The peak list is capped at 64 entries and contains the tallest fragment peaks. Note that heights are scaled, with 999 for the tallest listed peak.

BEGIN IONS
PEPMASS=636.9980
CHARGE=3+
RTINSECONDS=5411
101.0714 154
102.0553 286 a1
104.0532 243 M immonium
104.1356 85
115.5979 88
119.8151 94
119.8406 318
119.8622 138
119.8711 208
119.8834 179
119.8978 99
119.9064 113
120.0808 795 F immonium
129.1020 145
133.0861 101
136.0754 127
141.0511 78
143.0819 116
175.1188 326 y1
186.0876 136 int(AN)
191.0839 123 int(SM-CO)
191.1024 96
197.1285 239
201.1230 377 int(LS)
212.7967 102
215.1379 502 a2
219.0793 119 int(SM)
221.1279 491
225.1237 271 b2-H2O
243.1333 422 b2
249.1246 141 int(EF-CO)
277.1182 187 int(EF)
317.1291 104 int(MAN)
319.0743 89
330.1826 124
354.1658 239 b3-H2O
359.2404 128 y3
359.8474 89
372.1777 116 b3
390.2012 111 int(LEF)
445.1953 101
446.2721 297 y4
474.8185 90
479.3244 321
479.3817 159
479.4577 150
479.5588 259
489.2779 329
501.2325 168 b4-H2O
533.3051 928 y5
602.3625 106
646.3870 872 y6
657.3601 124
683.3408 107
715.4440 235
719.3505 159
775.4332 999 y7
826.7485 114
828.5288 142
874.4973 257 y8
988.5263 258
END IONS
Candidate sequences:
1. ELEFLSMANVELSSLAR - high, 99%
Mods: none | Molecular formula: C83H137N21O28S | Mass error: +3.1 ppm | Cleavages seen: 9 of 16 | Protein: Acidic leucine-rich nuclear phosphoprotein 32 family member E (ANP32E, Q9BTT0) | Species: Homo sapiens | Precursor neutral mass: 1907.972 Da | Order not fixed by the main ion series: E1-L2, F4-N9, L15-A16

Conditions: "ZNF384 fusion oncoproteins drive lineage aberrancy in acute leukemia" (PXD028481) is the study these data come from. The analysed material came from Homo sapiens. enzyme=trypsin. MS/MS on Q Exactive, fragmentation by HCD.